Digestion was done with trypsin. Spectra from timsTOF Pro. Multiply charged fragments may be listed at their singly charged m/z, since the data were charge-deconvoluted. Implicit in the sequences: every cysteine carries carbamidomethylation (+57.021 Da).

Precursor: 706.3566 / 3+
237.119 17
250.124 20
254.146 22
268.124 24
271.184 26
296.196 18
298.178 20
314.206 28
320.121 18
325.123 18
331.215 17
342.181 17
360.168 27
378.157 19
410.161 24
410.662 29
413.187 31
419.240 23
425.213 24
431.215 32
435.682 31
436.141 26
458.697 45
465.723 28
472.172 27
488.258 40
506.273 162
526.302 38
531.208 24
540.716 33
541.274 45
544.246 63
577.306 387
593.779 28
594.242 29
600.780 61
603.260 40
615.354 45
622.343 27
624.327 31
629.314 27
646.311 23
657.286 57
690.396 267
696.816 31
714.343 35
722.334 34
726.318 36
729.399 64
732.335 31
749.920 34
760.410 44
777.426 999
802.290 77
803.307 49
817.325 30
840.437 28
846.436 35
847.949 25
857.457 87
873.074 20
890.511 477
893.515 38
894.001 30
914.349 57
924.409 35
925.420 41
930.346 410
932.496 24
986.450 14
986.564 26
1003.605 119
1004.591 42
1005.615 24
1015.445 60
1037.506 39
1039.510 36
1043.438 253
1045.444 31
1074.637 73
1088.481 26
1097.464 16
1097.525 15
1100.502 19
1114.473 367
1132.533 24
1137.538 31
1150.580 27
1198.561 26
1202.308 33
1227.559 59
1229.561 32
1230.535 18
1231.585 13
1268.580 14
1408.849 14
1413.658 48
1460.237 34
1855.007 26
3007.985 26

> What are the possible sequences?
NCFHGDAQLALISLASMLR (confidence 99%)

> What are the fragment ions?
777.426: y7
890.511: y8
930.346: b8
577.306: y5
1114.473: b10
690.396: y6
1043.438: b9
506.273: y4
1003.605: y9
802.290: b7
1074.637: y10
1015.445: a9
1227.559: b11
760.410: y7-17
488.258: y4-18
714.343: b13(2+)
314.206: LIS internal
986.564: y9-17
419.240: y3
296.196: LIS-18 internal
1097.464: b10-17